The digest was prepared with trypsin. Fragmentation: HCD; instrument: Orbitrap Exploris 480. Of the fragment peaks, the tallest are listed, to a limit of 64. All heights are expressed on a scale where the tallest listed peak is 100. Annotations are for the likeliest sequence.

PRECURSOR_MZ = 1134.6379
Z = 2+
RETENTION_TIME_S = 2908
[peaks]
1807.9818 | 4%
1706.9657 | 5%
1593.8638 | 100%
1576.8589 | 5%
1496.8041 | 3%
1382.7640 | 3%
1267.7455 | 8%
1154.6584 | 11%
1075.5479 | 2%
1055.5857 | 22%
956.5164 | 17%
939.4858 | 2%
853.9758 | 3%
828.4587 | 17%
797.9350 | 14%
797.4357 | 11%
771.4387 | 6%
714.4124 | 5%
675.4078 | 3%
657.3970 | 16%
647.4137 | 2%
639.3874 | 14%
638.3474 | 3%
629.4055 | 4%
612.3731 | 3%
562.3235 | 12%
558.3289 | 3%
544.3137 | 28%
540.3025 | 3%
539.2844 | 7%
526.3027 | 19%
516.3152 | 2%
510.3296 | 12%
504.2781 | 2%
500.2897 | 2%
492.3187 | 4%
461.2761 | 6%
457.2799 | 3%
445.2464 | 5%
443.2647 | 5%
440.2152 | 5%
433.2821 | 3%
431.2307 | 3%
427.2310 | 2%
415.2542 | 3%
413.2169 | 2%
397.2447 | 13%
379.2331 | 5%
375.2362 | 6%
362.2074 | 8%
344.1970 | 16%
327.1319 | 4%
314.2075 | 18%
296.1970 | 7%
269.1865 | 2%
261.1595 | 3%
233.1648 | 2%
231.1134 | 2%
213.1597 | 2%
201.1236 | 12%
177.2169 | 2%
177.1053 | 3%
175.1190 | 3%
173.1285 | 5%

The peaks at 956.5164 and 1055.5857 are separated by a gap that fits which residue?
A residue mass of 99.0684, that of valine (V), matches the observed gap of 99.0693.

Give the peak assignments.
y15 1593.8638, b5-H2O 544.3137, y10 1055.5857, b3 314.2075, y9 956.5164, y8 828.4587, internal LFT-H2O 344.1970, b6-H2O 657.3970, y15(2+) M+1 797.9350, b2 201.1236, b5 562.3235, y15(2+) 797.4357, y11 1154.6584, y12 1267.7455, internal LFT 362.2074, b3-H2O 296.1970, internal PNDLV 539.2844, b4 461.2761, y3 375.2362, y7 771.4387, b4-H2O 443.2647, a2 173.1285, internal IPND 440.2152, y6 714.4124, y17 1807.9818, internal PND 327.1319, internal PNDLVV 638.3474, y16(2+) 853.9758, internal LF 261.1595, y1 175.1190, y13 1382.7640, b6 675.4078, internal PLESI 540.3025, a4 433.2821, y14 1496.8041, y9-NH3 939.4858, y4 504.2781, internal VL 213.1597, a6 647.4137, internal LF-CO 233.1648

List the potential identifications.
{"TVLFTIPNDLVVQGGPLESIR": "99%"}